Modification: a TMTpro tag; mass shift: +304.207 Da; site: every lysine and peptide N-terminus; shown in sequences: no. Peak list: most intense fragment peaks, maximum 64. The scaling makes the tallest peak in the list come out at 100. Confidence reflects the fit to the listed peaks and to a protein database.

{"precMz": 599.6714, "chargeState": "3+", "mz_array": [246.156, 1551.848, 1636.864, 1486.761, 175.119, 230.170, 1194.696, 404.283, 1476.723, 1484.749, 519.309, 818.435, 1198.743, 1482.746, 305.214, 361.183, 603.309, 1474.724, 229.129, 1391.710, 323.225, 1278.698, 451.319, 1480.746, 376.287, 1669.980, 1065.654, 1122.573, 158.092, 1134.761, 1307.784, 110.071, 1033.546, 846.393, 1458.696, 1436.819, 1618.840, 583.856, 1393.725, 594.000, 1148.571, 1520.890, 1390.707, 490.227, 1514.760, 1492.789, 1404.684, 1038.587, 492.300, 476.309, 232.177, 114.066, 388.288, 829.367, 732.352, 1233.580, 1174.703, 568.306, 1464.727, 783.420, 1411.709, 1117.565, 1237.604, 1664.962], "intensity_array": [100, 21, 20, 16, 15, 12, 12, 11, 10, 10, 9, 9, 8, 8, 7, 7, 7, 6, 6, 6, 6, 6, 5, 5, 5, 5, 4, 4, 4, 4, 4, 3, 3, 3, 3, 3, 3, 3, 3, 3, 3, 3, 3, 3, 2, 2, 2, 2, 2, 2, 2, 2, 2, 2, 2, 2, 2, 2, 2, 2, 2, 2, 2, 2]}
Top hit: VDKNEIEDAR (very high, 99%)
Modified residues: only the fixed ones; Chemical formula: C64[13C]14H131N17[15N]4O26; Calculated monoisotopic mass: 1795.9925 Da; Bonds covered: 9 of 9; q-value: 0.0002; Protein's organism: Mus musculus; Measured neutral mass: 1795.992 Da; Residues the ladder does not order: none
Assignments: 158.09 is y1-17; 175.12 is y1; 229.13 is y2-17; 246.16 is y2; 305.21 is tag ion; 361.18 is y3; 376.29 is a1; 404.28 is b1; 476.31 is b3^2; 490.23 is y4; 519.31 is b2; 594.00 is prec-17^3; 603.31 is y5; 732.35 is y6; 829.37 is y7-17; 846.39 is y7; 1065.65 is b4; 1194.70 is b5; 1278.70 is y8; 1307.78 is b6; 1393.73 is y9; 1436.82 is b7; 1551.85 is b8

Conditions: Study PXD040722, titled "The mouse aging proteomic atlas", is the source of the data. This one is from Mus musculus. The sample: strain: C57BL/6J; genotype: wild type; mixed in run: ages 6, 15, 24 and 30 months. Proteins were proteolysed with trypsin. Instrument | Orbitrap Fusion Lumos.